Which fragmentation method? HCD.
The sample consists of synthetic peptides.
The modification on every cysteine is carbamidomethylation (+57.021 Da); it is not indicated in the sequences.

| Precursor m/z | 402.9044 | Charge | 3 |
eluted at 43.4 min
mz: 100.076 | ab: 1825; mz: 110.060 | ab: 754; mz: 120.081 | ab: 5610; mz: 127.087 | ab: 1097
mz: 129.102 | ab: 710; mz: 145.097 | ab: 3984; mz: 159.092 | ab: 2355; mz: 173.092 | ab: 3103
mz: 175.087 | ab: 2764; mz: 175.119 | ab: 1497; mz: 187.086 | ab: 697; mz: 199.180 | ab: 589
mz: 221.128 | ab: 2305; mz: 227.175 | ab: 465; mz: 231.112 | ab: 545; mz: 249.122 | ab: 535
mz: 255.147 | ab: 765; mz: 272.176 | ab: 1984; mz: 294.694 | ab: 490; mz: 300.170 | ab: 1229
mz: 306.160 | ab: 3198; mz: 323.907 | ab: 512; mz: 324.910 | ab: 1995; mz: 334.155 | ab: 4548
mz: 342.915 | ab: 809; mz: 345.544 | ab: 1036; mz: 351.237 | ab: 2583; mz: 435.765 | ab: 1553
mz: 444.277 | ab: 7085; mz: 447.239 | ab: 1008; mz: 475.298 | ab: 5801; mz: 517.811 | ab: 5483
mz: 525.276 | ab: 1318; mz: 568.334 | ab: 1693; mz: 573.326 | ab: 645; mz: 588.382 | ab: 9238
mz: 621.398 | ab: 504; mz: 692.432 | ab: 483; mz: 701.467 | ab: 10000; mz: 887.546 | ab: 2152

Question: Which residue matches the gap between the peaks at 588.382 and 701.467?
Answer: The gap equals 113.085 and corresponds to leucine or isoleucine (L/I), which has a residue mass of 113.084.

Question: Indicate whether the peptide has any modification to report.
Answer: Negative.

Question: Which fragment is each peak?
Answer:
ion	m/z
y1 +R	175.119
y4 +ATK	475.298
y5 +L	588.382
y5(2+)	294.694
y6 +L	701.467
y6(2+)	351.237
y7 +W	887.546
y7(2+)	444.277
y8(2+) +F	517.811
y8(3+)	345.544
y9(2+) +T	568.334
b2 +AT	173.092
y7-NH3(2+)	435.765
a2	145.097
internal LL-CO	199.180
internal TF-CO	221.128
internal LL	227.175
internal TF-H2O	231.112
internal TF	249.122
internal WL-CO	272.176
internal WL	300.170
internal FW-CO	306.160
internal FW	334.155
internal FWL	447.239
immonium F	120.081
immonium W	159.092

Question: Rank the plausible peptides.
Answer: {"ATFWLLATKR": "almost certain, 99%"}